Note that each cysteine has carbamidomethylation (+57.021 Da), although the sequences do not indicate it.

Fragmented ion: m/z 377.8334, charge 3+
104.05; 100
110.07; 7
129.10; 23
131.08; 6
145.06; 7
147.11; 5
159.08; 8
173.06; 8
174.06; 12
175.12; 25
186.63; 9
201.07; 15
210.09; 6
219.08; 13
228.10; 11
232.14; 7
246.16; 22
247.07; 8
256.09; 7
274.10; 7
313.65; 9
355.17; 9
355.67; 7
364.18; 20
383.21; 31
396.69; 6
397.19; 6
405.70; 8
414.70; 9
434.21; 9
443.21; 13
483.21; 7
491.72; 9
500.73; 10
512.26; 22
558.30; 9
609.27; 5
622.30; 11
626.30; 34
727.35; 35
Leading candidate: MDGTTNEHAR (99%)
Mods: none | Molecular formula: C43H70N16O18S | Error: +0.8 ppm | Intensity explained: 78% | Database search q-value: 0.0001 | Order not shown by the fragments: none
Fragment assignments: 175.12 -> y1+, 246.16 -> y2+, 383.21 -> y3+, 512.26 -> y4+, 626.30 -> y5+, 313.65 -> y5++, 727.35 -> y6+, 364.18 -> y6++, 414.70 -> y7++, 443.21 -> y8++, 500.73 -> y9++, 247.07 -> b2+, 609.27 -> y5-NH3+, 355.17 -> y6-H2O++, 355.67 -> y6-NH3++, 405.70 -> y7-H2O++, 434.21 -> y8-H2O++, 491.72 -> y9-H2O++, 219.08 -> a2+, 131.08 -> internal GT-CO, 145.06 -> internal DG-CO, 159.08 -> internal GT, 173.06 -> internal DG, 256.09 -> internal DGT-H2O, 274.10 -> internal DGT, 104.05 -> immonium M, 110.07 -> immonium H

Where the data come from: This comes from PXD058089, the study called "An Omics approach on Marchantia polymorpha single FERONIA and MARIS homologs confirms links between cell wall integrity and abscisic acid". Species of origin: Marchantia polymorpha. Recorded for this sample: run type: fraction series; material: thallus with rhizoids; pooled conditions: Tak-1, Tak-2, Mpfer-1, Mpmri-1; extract: strong cation exchange fractionation; fraction: SCX fraction 7. Protein digestion was performed with trypsin. The spectra come from Q Exactive Plus, and fragmentation was by HCD.